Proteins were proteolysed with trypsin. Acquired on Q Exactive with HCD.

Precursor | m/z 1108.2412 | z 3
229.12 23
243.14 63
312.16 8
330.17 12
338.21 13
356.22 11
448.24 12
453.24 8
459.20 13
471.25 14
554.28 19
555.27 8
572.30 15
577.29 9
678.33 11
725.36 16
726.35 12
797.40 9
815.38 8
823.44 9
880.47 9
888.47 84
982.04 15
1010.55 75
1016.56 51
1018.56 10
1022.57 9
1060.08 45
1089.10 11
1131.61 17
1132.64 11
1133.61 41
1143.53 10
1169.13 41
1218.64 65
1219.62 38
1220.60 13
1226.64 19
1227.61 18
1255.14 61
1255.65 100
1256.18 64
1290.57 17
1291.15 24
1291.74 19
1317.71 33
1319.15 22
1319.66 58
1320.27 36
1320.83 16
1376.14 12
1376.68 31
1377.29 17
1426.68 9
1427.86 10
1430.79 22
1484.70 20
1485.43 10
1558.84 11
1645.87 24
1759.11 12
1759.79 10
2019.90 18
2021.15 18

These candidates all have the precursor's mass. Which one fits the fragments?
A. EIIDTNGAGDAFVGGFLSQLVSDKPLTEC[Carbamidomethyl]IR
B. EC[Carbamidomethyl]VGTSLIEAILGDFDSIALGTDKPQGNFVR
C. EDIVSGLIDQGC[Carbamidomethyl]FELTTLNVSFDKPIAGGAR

A, EIIDTNGAGDAFVGGFLSQLVSDKPLTEC[Carbamidomethyl]IR.

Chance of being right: 99%
Peak assignments: 229.12 = int(ID); 243.14 = b2+; 312.16 = int(IDT-H2O); 330.17 = int(IDT); 338.21 = b3-H2O+; 356.22 = b3+; 448.24 = y3+; 453.24 = b4-H2O+; 471.25 = b4+; 554.28 = b5-H2O+; 572.30 = b5+; 577.29 = y4+; 678.33 = y5+; 725.36 = b7-H2O+; 726.35 = b7-NH3+; 823.44 = y14++; 888.47 = y7+; 982.04 = y17++; 1010.55 = y18++; 1016.56 = y8+; 1060.08 = y19++; 1131.61 = y9+; 1133.61 = y20++; 1169.13 = y21++; 1218.64 = y10+; 1226.64 = y22++; 1255.14 = y23++; 1317.71 = y11+; 1319.15 = y25++; 1319.66 = y25++ iso1; 1430.79 = y12+; 1558.84 = y13+; 1645.87 = y14+